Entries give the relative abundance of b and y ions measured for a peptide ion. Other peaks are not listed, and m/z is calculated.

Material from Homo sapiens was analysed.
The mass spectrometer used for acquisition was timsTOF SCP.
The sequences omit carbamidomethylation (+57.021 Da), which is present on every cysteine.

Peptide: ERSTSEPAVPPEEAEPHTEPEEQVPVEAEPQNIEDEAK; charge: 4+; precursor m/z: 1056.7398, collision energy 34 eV
429.7012[21] b(8)++|462.2195[27] y(4)+|479.2354[28] b(9)++|522.2538[25] y(9)++|527.7618[23] b(10)++
591.2620[10] y(5)+|622.2937[22] y(11)++|686.8150[25] y(12)++|690.3053[12] b(6)+|704.3461[7] y(6)+
784.8755[100] y(14)++|818.3890[10] y(7)+|834.4098[11] y(15)++|858.3952[14] b(8)+|922.4265[2] b(17)++
946.4476[19] y(8)+|957.4636[13] b(9)+|1043.5004[18] y(9)+|1054.5164[2] b(10)+|1172.5430[15] y(10)+
1243.5801[16] y(11)+|1328.6041[18] b(24)++|1426.6647[12] b(26)++

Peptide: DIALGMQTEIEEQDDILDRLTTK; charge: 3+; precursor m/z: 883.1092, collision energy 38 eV
300.1554[91] b(3)+|413.2395[57] b(4)+|537.8113[100] y(9)++|729.3600[20] b(7)+|844.9387[78] y(14)++
959.9838[64] y(16)++|1118.0441[86] y(19)++

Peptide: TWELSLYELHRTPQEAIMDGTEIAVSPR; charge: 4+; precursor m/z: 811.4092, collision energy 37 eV
288.1343[68] b(2)+|321.7003[100] y(6)++|458.2722[61] y(4)+|529.3093[75] y(5)+|530.2609[61] b(4)+
642.3933[43] y(6)+|771.4359[18] y(7)+|929.5051[10] y(9)+|1044.5320[67] y(10)+

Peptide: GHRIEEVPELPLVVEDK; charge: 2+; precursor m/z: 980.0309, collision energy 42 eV
391.1823[22] y(3)+|464.2728[54] b(4)+|490.2508[61] y(4)+|799.4560[100] y(7)+|821.4265[38] b(7)+
912.5400[21] y(8)+|1047.5217[59] b(9)+

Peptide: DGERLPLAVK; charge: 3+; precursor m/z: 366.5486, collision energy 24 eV
458.1994[100] b(4)+|491.8058[8] y(9)++|527.3552[71] y(5)+|571.2834[66] b(5)+|640.4392[20] y(6)+

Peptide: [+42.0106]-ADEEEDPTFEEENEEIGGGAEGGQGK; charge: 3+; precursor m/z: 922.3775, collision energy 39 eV
358.1245[100] b(3)+|487.1671[92] b(4)+|616.2097[45] b(5)+|760.3584[19] y(9)+|817.3799[54] y(10)+
930.4639[50] y(11)+|1017.9480[95] y(20)++

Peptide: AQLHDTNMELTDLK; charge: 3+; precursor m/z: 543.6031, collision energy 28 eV
260.1969[17] y(2)+|283.1401[12] b(5)++|359.7027[26] y(6)++|375.2238[23] y(3)+|390.6854[17] b(7)++
425.2230[11] y(7)++|450.2459[24] b(4)+|456.2056[15] b(8)++|476.2715[54] y(4)+|482.2444[15] y(8)++
520.7269[17] b(9)++|565.2729[10] b(5)+|589.3555[100] y(5)+|658.8112[23] y(11)++|666.3206[23] b(6)+
715.3532[12] y(12)++|718.3981[20] y(6)+|780.3635[31] b(7)+|849.4387[27] y(7)+|911.4040[12] b(8)+
1040.4465[10] b(9)+|1064.5293[6] y(9)+

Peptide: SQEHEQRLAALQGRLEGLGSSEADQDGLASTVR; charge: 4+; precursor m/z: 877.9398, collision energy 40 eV
274.1874[76] y(2)+|345.1405[84] b(3)+|375.2350[55] y(3)+|462.2671[74] y(4)+|482.1994[67] b(4)+
533.3042[93] y(5)+|566.7833[54] y(11)++|632.3256[39] b(11)++|703.4097[86] y(7)+|818.4366[60] y(8)+
859.4583[100] b(15)++|1061.5222[48] y(10)+|1189.0964[80] b(22)++

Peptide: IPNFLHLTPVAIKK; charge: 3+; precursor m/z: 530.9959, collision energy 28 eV
275.2078[27] y(2)+|378.7525[48] y(7)++|388.2918[47] y(3)+|418.2449[65] b(7)++|459.3289[46] y(4)+
472.2554[20] b(4)+|503.8240[45] y(9)++|560.3661[39] y(10)++|633.9003[46] y(11)++|655.4501[34] y(6)+
690.9218[57] y(12)++|722.3984[24] b(6)+|739.4481[100] y(13)++|756.4978[20] y(7)+|869.5818[43] y(8)+
936.5302[20] b(8)+

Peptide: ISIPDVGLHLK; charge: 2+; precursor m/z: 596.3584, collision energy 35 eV
260.1969[80] y(2)+|397.2558[60] y(3)+|510.3398[60] y(4)+|526.2871[31] b(5)+|567.3613[74] y(5)+
666.4297[59] y(6)+|781.4567[63] y(7)+|878.5094[100] y(8)+|991.5935[41] y(9)+|1078.6255[41] y(10)+